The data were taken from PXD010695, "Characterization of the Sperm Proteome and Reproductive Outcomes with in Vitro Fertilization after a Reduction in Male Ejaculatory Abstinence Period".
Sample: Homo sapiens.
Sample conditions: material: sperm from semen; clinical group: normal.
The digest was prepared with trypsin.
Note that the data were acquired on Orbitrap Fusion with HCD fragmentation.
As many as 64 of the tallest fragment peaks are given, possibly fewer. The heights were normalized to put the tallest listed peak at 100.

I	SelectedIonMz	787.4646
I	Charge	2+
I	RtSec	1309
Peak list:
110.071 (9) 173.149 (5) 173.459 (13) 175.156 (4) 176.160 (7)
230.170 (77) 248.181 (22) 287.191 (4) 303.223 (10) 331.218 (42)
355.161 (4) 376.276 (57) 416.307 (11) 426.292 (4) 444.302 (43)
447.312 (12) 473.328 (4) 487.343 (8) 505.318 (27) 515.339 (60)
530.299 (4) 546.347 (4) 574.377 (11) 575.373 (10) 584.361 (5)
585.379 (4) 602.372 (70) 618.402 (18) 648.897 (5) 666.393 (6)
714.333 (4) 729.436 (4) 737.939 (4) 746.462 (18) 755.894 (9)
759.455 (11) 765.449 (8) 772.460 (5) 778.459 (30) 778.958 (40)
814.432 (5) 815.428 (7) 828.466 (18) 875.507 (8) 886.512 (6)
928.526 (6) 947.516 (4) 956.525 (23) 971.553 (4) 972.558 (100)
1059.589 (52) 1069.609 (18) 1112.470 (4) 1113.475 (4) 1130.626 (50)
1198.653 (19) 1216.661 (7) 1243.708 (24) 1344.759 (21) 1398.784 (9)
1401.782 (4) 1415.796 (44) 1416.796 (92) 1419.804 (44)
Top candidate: [TMT6plex]-TLASPEQLEK[TMT6plex] [0.99]
Modified residues: a TMT 6/10/11-plex tag on the N-terminus and a TMT 6/10/11-plex tag on K10
Molecular formula: C64[13C]8H122N14[15N]2O22
Cleavages seen: 9 of 9
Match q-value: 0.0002
Precursor neutral mass: 1572.915 Da
Residues whose order the peaks leave open: none
Labelled peaks:
230.170  cleaved tag
303.223  a(1)
331.218  b(1)
355.161  int. PEQ
376.276  y(1)
416.307  a(2)
426.292  b(2)-H2O
444.302  b(2)
487.343  a(3)
505.318  y(2)
515.339  b(3)
530.299  y(7)^2
574.377  a(4)
584.361  b(4)-H2O
602.372  b(4)
618.402  y(3)
729.436  y(4)-NH3
746.462  y(4)
778.459  prec-H2O^2
778.958  prec-NH3^2
828.466  b(6)
875.507  y(5)
928.526  a(7)
956.525  b(7)
972.558  y(6)
1059.589  y(7)
1069.609  b(8)
1130.626  y(8)
1198.653  b(9)
1243.708  y(9)